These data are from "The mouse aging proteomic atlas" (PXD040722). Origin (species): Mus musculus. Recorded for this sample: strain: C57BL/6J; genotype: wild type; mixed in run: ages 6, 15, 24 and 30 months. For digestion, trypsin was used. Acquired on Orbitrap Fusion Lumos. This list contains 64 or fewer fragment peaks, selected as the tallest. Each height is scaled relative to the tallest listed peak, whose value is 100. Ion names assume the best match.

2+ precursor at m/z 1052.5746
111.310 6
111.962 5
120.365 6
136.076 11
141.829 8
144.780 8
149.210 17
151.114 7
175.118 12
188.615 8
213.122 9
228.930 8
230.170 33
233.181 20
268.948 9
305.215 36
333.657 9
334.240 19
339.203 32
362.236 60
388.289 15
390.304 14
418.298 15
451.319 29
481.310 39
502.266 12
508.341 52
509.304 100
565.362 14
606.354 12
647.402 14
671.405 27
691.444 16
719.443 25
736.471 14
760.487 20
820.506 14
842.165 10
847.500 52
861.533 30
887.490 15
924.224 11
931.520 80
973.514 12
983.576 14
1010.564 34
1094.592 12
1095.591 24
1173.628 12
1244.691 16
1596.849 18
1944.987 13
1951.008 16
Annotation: y1 +K(+304.21) at 451.319 | y2 +G at 508.341 | y3 +Y at 671.405 | y5 +PY at 931.520 | y6 +Y at 1094.592 | b1 +(+304.21)-G at 362.236 | b2 +F at 509.304 | b3 +P at 606.354 | b4 +L at 719.443 | b5 +Q at 847.500 | b6 +Y at 1010.564 | b7 +Y at 1173.628 | a1 at 334.240 | a2 at 481.310 | a4 at 691.444 | int(PLQ) at 339.203 | int(PLQY) at 502.266 | Y immonium at 136.076 | tag ion at 305.215
Best hit: (+304.21)-GFPLQYYPYYGK(+304.21)
Confidence in the match: almost certain, 99%
Mods: a TMTpro tag on the N-terminus and a TMTpro tag on K12 | Mass error: +1.0 ppm | Cleavages seen: 10 of 11 | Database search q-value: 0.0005 | Protein match: Sodium/potassium-transporting ATPase subunit beta-1 (Atp1b1, P14094) | Residues: 238-249 | Organism: Mus musculus | Specificity: one end was not made by the enzyme | Stretches of unproven order: P8-Y9